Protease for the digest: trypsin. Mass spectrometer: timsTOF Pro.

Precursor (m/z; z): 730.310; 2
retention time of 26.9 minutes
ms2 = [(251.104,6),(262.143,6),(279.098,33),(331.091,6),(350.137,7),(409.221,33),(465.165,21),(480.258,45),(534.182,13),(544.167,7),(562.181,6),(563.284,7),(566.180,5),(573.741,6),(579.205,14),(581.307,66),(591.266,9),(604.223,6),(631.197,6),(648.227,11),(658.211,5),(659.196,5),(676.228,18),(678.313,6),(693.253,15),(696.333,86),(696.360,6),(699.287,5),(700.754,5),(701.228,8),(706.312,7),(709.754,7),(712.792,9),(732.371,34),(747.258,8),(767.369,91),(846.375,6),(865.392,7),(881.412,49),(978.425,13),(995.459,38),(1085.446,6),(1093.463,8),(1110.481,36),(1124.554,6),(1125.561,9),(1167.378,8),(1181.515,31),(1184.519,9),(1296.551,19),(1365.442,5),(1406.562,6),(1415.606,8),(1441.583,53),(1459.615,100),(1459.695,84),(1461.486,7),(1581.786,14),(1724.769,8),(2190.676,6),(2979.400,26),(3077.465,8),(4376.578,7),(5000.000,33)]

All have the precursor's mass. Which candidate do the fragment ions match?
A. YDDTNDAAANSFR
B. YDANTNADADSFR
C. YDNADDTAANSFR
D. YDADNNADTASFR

Answer: D

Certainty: near certain
Marked peaks:
409.221 y3
480.258 y4
581.307 y5
696.333 y6
767.369 y7
881.412 y8
995.459 y9
1110.481 y10
1181.515 y11
591.266 y11++
1296.551 y12
279.098 b2
350.137 b3
465.165 b4
579.205 b5
693.253 b6
678.313 y6-H2O
978.425 y9-NH3
1093.463 y10-NH3
562.181 b5-NH3
676.228 b6-NH3
747.258 b7-NH3
251.104 a2
1459.615 precursor